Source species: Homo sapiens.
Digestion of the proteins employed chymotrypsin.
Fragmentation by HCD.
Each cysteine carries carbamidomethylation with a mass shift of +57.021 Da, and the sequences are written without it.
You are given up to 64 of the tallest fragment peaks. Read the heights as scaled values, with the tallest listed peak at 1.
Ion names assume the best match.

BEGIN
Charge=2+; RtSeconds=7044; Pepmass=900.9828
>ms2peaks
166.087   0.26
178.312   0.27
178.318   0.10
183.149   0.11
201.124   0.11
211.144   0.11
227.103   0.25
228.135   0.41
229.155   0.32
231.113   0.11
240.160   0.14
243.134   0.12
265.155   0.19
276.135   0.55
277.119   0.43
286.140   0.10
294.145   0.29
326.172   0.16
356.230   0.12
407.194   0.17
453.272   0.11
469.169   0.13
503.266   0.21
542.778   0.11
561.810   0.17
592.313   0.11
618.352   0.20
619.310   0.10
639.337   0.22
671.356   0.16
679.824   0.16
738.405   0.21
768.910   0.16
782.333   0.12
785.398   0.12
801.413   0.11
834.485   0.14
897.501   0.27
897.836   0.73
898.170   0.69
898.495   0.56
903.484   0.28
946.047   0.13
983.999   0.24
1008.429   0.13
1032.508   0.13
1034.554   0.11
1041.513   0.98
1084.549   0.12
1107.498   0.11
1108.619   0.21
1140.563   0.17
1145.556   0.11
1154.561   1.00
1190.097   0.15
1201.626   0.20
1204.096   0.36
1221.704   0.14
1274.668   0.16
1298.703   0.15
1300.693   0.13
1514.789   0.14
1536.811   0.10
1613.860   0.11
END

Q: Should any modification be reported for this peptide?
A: Yes - oxidation on M4.

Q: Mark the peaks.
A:
228.135 b_2
903.484 y_8
166.087 y_1
639.337 int. PILEGE
503.266 b_4
1108.619 b_10
265.155 y_2
768.910 b_14++
1298.703 y_12
1221.704 b_11
834.485 b_8-CH4SO
356.230 b_3
785.398 b_7
453.272 int. PILE
286.140 int. GEV
1536.811 b_14

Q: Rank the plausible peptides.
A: VQKM(ox)PGQLPILEGEVF
Conf.: near certain, 99%

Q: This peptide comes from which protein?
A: Nucleoside diphosphate phosphatase ENTPD5 (ENTPD5, O75356), residues 68 to 83.